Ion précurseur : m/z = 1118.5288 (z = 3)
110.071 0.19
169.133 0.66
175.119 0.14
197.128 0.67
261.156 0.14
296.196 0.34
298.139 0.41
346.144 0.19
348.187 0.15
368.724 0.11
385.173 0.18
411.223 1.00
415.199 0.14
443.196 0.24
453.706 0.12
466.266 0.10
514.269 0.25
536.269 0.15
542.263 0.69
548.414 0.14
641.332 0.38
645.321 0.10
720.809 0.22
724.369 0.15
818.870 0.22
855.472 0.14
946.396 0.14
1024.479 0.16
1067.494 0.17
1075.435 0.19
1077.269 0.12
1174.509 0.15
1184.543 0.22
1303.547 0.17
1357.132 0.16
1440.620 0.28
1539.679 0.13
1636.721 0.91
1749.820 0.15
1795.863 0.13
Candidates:
1. PVVDMVTLMSFSPAEIPVHEVEC[+57.0215]SYSTSNK (99%)
Calculated mass: 3352.5666 Da
Intensity explained: 85%
Bond coverage: 19 of 29
Protein match: Integrin alpha-L (ITGAL, P20701)
Species: Homo sapiens
Fragment annotation: 261.156 -> y2 +NK; 348.187 -> y3 +S; 536.269 -> y5 +ST; 946.396 -> y8 +C[+57.0215]SY; 1075.435 -> y9 +E; 1174.509 -> y10 +V; 1303.547 -> y11 +E; 1440.620 -> y12 +H; 720.809 -> y12(2+); 1539.679 -> y13 +V; 1636.721 -> y14 +P; 818.870 -> y14(2+); 1749.820 -> y15 +I; 1067.494 -> y19(2+); 1184.543 -> y21(2+) +SF; 1357.132 -> y24(2+) +TLM; 197.128 -> b2 +PV; 296.196 -> b3 +V; 411.223 -> b4 +D; 542.263 -> b5 +M; 641.332 -> b6 +V; 855.472 -> b8 +TL; 385.173 -> y7-NH3(2+); 724.369 -> b7-H2O; 169.133 -> a2; 514.269 -> a5; 298.139 -> internal-PAE; 346.144 -> internal-VDM; 110.071 -> Imm-H

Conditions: The sample originates from Homo sapiens. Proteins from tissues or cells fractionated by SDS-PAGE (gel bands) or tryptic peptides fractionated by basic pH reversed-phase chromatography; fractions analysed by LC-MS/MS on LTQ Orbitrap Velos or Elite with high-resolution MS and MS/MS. Recorded for this sample: clinical group: histologically normal; time: adult; material: natural killer cells; extract: SDS-PAGE gel protein fractionation; method: gel fractionation, LTQ Orbitrap Elite; fraction: 05. For digestion, trypsin was used. The data were collected using HCD fragmentation.